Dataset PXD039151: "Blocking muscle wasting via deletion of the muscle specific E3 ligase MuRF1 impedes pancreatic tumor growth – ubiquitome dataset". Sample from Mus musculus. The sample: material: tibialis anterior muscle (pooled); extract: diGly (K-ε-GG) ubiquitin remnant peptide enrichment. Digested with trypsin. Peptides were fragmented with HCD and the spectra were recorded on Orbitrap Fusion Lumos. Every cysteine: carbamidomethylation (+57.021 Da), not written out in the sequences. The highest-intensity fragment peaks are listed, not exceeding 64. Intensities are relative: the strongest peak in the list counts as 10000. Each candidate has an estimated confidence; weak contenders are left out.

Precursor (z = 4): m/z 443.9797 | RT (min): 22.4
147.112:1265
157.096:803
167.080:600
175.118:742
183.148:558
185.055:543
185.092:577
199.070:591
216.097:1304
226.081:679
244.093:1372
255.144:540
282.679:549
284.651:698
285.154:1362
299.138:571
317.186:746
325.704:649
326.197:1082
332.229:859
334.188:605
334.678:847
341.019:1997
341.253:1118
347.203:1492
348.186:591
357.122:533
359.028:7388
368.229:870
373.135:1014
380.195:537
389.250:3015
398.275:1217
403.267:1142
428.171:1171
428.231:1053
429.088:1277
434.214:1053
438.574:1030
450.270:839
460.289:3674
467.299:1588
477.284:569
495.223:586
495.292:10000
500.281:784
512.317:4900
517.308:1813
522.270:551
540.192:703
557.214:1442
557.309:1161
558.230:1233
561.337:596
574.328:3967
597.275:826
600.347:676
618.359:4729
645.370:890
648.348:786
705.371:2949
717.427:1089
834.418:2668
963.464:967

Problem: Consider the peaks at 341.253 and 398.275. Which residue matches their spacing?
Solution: The gap is 57.022, which matches glycine (G), residue mass 57.021.

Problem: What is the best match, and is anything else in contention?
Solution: KVLGNPSNEEMNAK[GG]K
Probability correct: 99%

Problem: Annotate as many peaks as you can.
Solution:
m/z 147.112: y1
m/z 285.154: int LGN
m/z 341.253: b3
m/z 373.135: int NEE
m/z 389.250: y2
m/z 398.275: b4
m/z 460.289: y3
m/z 495.292: b5-NH3
m/z 512.317: b5
m/z 557.309: y4-NH3
m/z 574.328: y4
m/z 705.371: y5
m/z 834.418: y6
m/z 963.464: y7
Looks chimeric with: QKGHYVGTLTAR [z=3] - y1 175.118, y3 347.203, y5 561.337, y6 618.359, y7 717.427